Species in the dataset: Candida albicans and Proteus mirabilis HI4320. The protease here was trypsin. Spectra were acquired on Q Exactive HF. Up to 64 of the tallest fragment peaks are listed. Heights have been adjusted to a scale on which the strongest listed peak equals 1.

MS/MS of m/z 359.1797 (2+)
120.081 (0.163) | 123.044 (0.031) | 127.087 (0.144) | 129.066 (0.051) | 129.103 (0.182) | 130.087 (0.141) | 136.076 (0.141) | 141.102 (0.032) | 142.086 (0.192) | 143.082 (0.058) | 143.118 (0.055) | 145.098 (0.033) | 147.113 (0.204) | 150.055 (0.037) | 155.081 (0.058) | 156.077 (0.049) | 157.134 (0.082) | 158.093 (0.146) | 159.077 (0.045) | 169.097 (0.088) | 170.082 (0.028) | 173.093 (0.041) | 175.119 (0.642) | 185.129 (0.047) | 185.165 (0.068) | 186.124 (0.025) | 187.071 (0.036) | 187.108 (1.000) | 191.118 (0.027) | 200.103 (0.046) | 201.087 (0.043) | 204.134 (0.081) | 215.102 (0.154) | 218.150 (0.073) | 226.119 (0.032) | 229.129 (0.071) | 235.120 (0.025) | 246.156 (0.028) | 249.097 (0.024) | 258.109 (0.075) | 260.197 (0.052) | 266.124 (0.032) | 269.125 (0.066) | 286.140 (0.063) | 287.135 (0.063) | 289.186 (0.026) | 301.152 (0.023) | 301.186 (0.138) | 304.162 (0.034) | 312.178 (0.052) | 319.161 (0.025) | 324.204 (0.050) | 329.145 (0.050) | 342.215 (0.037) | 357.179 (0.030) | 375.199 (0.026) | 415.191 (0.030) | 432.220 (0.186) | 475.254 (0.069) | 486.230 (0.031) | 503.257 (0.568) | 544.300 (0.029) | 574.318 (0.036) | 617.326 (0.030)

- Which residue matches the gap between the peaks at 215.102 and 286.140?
  A difference of 71.038 is observed; it matches alanine (A), residue mass 71.037.

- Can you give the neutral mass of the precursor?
  From (m/z − 1.00728) × 2 we get 716.345 Da.

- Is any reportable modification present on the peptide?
  No modification to report.

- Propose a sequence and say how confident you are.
  DVAGAER (prob. 0.95)

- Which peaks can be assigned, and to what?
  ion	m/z
internal-AG	129.066
y1-NH3	158.093
internal-AE-CO	173.093
y1	175.119
a2	187.108
internal-AGA	200.103
internal-AE	201.087
b2	215.102
internal-GAE	258.109
b3	286.140
y2-NH3	287.135
y2	304.162
internal-AGAE	329.145
y3	375.199
y4-NH3	415.191
y4	432.220
y5-NH3	486.230
y5	503.257

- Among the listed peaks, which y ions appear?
  y1, y2, y3, y4 and y5.